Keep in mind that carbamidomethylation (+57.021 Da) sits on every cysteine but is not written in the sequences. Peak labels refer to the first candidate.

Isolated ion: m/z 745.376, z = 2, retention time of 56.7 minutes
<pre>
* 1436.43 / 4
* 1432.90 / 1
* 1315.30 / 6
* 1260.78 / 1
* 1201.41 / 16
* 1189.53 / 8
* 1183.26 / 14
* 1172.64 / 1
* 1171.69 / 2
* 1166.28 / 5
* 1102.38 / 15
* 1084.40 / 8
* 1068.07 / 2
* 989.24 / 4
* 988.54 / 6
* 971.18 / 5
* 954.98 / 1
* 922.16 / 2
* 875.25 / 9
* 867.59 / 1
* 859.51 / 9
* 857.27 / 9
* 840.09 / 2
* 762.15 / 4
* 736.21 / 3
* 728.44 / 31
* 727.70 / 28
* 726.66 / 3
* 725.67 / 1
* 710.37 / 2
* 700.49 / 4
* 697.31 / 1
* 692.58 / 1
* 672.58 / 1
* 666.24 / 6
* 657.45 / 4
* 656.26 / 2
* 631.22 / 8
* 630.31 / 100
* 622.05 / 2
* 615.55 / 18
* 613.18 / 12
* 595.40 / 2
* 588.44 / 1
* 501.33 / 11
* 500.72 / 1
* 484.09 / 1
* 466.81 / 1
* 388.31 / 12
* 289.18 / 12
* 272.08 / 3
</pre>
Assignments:
289.18 y2
501.33 y4
615.55 y5
728.44 y6
859.51 y7
988.54 y8
1189.53 y10
595.40 y10^2
666.24 y12^2
762.15 b8
875.25 b9
989.24 b10
1201.41 b12
272.08 y2-NH3
710.37 y6-H2O
657.45 y12-H2O^2
613.18 b7-H2O
857.27 b9-H2O
1084.40 b11-H2O
388.31 y3 or b5
1102.38 b11 or y9
736.21 p-H2O^2
Rank 1: SAAASNEMLNLVNR
Est. probability: 99%
Modified residues: none
Intensity explained: 50%
Backbone bonds with an ion: 8 of 13
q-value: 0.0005
Source protein: Major ampullate spidroin 3B variant 1 (MaSp3B1, A0A8X6QY90)
Specificity: one end was not made by the enzyme
Stretches of unproven order: S1-A2, S5-N6, L11-V12, N13-R14

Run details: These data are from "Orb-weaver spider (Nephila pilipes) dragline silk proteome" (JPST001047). Sample organism: Nephila pilipes. Conditions of this sample: material: dragline silk. Protease: trypsin. What were the spectra measured on? LTQ Orbitrap. Low-resolution MS/MS; allow 0.5 m/z on fragment masses.